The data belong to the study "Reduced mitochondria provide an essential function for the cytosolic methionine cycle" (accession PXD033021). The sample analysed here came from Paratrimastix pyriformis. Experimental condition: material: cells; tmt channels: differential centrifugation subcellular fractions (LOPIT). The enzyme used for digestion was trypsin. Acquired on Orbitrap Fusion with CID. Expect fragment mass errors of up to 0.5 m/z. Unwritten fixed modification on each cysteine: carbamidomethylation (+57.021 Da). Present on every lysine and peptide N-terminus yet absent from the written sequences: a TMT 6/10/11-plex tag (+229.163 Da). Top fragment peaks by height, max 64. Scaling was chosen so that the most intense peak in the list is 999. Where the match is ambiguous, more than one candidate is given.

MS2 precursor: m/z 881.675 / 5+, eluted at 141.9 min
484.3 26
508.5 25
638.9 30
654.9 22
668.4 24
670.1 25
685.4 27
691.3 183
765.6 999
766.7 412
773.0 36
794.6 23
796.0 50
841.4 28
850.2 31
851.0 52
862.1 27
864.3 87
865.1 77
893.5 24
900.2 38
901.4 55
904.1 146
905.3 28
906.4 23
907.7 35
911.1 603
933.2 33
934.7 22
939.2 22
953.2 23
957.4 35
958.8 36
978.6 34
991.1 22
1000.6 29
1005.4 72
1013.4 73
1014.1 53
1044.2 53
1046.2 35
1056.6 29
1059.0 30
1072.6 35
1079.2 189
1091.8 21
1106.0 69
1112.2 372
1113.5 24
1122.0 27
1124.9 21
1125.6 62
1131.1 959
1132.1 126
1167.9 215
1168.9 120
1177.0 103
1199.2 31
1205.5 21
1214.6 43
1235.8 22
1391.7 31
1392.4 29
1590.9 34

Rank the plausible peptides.
- EWTGFGAINADQAHPLAPLDGTRPEYPVVGHLPALPLVR (very high)

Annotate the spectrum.
484.3 [y4], 668.4 [y6], 691.3 [y19^3], 765.6 [y7], 766.7 [y7 isotope], 864.3 [b14^2], 904.1 [b15-H2O^2], 978.6 [b7], 1072.6 [y10], 1131.1 [b30^3], 1167.9 [b20^2], 1205.5 [b9], 1391.7 [b11], 1590.9 [b13]

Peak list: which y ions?
y4, y6, y7, y10 and y19.